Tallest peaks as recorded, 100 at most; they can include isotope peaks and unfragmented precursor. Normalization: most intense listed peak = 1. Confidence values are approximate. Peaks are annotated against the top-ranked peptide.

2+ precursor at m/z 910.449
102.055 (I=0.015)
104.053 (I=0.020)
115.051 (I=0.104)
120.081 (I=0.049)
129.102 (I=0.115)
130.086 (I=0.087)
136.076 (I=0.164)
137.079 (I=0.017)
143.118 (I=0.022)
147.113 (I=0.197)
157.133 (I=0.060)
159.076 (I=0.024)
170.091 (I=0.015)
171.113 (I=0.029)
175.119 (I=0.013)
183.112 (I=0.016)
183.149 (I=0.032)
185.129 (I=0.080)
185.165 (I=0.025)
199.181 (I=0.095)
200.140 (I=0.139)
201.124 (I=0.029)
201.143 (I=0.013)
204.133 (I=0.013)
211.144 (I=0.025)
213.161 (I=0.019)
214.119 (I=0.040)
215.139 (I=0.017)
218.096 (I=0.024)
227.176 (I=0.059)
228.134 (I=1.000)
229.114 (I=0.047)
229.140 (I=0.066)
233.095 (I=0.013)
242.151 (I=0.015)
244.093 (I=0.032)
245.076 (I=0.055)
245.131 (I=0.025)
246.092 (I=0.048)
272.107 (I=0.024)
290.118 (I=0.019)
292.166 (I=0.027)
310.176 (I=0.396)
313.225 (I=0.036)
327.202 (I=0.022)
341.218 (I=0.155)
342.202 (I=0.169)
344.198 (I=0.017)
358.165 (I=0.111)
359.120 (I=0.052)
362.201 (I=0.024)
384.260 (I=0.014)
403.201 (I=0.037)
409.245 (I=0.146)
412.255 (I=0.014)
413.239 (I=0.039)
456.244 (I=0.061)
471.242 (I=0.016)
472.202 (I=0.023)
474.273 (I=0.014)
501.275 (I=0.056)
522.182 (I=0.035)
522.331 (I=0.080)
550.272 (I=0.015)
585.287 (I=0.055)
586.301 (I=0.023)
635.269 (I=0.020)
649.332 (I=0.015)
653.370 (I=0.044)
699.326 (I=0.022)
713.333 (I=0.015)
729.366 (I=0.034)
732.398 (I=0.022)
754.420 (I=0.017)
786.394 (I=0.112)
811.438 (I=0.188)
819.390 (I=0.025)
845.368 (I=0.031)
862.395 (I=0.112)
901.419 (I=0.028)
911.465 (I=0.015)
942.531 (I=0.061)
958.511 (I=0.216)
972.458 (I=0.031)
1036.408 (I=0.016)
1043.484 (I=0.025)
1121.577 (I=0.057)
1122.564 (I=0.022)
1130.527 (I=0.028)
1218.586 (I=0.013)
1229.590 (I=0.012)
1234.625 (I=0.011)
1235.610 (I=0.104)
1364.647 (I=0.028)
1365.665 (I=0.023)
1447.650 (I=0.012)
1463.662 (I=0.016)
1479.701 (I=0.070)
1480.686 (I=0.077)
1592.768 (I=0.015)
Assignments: 102.055 = Imm-E, 104.053 = Imm-M, 129.102 = y_1-18, 130.086 = y_1-17, 136.076 = Imm-Y, 137.079 = Imm-Y+i, 143.118 = a_2, 147.113 = y_1, 171.113 = b_2, 456.244 = b_5, 585.287 = b_6, 699.326 = b_7, 1121.577 = y_9, 1218.586 = y_10-17, 1235.610 = y_10, 1364.647 = y_11
Best match: LGIN(deam)GENM(ox)VYLDLSHK, 40%
Precursor neutral mass: 1818.883 Da

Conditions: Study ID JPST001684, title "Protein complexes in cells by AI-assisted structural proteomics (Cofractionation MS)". Sample origin: Bacillus subtilis subsp. subtilis str. 168. Sample details: strain: 168. The proteins had been digested by trypsin. What were the spectra measured on? Q Exactive.